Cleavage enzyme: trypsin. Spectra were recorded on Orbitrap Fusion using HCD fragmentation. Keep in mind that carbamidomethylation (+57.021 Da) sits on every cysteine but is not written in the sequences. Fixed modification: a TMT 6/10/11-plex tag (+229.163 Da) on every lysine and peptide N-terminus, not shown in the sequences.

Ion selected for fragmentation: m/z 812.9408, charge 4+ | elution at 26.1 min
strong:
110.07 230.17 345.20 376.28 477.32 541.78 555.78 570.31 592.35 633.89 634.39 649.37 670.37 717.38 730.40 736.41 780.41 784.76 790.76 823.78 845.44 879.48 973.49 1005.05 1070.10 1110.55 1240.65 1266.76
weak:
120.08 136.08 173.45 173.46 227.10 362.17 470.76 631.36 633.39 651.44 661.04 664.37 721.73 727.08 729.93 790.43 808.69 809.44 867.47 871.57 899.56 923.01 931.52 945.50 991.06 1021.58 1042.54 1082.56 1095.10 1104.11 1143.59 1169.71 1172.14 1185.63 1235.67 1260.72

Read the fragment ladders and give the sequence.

Precursor record: m/z 812.9408 | charge 4+ | neutral mass 3247.734 Da.

y ladder, read from the C-terminal end, beginning with water plus a proton (19.018):
y1 376.28: +357.26 = K(+229.16)
y2 477.32: +101.04 = T
y3 592.35: +115.03 = D
y4 649.37: +57.02 = G
y5 780.41: +131.04 = M
y6 879.48: +99.07 = V
y7 1042.54: +163.06 = Y
y8 1143.59: +101.05 = T
y9 1240.65: +97.06 = P
From the final y ion to the whole peptide (MH+): 2008.09 = a gap (residues unknown)

Beginning at a proton (1.007), read the b ions from the N-terminus:
b1 345.20: +344.19 = D with the terminal +229.16
b3 570.31: +225.11 = perhaps P + Q (order unknown)
b4 717.38: +147.07 = F
b5 845.44: +128.06 = Q
b6 973.49: +128.05 = Q
b7 1110.55: +137.06 = H

From b 1110.55, y 1240.65 and the neutral mass: 898.55 = a gap (residues unknown)

Together the steps give D[225.11 Da]FQQH[898.55 Da]PTYVMGDTK, with each open stretch written as its mass.

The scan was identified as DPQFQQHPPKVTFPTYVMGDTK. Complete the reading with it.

225.11 = PQ (calculated 225.111)
898.55 = PPK(+229.16)VTF (calculated 898.548)
The whole peptide comes to 3247.731 Da, against 3247.734 measured.

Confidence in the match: high
Peak identities: 110.07: immonium H; 120.08: immonium F; 136.08: immonium Y; 230.17: tag ion; 345.20: b1+; 362.17: internal PTY; 376.28: y1+; 477.32: y2+; 555.78: b7++; 570.31: b3+; 592.35: y3+; 631.36: y4-H2O+; 649.37: y4+; 651.44: internal PPKV; 670.37: b13+++; 717.38: b4+; 736.41: b15+++; 780.41: y5+; 790.76: b16+++; 808.69: precursor-NH3++++; 823.78: b17+++; 845.44: b5+; 867.47: b18+++; 879.48: y6+; 899.56: internal PPKVTF; 923.01: b12-NH3++; 931.52: b12++; 945.50: a6+; 973.49: b6+; 1005.05: b13++; 1021.58: y14++; 1042.54: y7+; 1070.10: y15++; 1082.56: a7+; 1095.10: b15-H2O++; 1104.11: b15++; 1110.55: b7+; 1143.59: y8+; 1185.63: b16++; 1240.65: y9+